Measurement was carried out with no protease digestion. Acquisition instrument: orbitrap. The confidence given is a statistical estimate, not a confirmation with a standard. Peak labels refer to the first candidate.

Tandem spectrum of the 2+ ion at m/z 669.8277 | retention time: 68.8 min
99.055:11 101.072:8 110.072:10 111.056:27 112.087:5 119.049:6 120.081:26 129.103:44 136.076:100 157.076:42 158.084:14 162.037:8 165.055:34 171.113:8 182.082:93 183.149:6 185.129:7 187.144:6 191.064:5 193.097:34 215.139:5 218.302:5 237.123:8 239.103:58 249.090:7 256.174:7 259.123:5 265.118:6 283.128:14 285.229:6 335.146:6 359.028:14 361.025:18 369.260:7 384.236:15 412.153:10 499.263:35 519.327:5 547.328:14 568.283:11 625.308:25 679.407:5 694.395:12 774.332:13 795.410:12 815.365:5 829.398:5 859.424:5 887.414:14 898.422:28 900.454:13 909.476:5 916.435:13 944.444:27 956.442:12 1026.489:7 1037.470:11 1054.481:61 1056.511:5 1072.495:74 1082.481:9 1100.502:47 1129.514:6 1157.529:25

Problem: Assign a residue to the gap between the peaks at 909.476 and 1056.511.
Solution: The separation is 147.035, consistent with methionine (M) with oxidation at residue mass 147.035.

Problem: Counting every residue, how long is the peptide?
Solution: Peptide length = 11 residues.

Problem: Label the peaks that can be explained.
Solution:
- 182.082: y1
- 283.128: y2
- 547.328: b5
- 694.395: b6
- 909.476: b8
- 1056.511: b9
- 265.118: y2-H2O
- 412.153: y3-H2O
- 887.414: y7-H2O
- 519.327: a5
- 101.072: Imm-Q
- 120.081: Imm-F
- 136.076: Imm-Y

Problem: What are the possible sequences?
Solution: KYAALFSQM(+15.99)TY
Probability correct: 99%

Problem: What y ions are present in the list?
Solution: y1 and y2.

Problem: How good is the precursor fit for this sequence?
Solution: Against the calculated m/z of 669.8236, the error is +6.2 ppm.

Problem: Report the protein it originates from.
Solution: Protein Smaug homolog 1 (SAMD4A, Q9UPU9), residues 339 to 349.

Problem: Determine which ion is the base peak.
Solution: m/z 136.076 is assigned as Imm-Y, that is, the immonium ion of tyrosine.